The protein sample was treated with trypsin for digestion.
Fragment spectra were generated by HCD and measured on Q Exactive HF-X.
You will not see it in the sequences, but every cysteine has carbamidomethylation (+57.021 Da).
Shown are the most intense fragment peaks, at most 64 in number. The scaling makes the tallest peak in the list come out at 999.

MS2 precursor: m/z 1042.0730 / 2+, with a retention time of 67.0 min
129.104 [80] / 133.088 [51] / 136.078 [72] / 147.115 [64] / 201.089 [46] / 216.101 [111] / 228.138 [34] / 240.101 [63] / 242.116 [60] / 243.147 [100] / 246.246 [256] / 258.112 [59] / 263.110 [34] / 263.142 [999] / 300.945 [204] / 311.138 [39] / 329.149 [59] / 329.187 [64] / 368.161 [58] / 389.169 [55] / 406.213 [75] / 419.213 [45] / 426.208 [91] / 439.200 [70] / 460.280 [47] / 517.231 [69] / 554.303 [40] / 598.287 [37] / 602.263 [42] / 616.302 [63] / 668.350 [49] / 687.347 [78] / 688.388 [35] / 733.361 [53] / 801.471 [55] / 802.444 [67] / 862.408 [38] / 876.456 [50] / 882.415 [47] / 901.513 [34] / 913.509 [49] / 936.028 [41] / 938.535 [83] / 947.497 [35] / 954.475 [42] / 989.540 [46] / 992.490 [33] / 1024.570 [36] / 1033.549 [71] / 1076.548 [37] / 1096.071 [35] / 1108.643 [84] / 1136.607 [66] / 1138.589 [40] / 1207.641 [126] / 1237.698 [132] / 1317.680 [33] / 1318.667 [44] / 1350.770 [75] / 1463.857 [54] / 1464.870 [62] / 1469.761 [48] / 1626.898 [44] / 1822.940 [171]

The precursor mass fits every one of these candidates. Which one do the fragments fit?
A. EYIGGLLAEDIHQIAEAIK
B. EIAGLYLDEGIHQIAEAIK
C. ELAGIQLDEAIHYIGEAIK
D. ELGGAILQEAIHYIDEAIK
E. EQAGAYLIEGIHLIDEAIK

Answer: E
How many b and y ions match? 2 for A, 2 for B, 2 for C, 3 for D and 14 for E.

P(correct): 0.99
Marked peaks: y1-H2O (129.104), Imm-Y (136.078), y1 (147.115), b2-H2O (240.101), b2 (258.112), b3-H2O (311.138), b3 (329.149), b4-H2O (368.161), b5-H2O (439.200), y4 (460.280), b6-H2O (602.263), y6 (688.388), b7 (733.361), y7 (801.471), y17++ (913.509), y8 (938.535), p-NH3++ (1033.549), y10 (1108.643), y11 (1237.698), y12 (1350.770), y13 (1463.857), y13 isotope (1464.870), y14 (1626.898)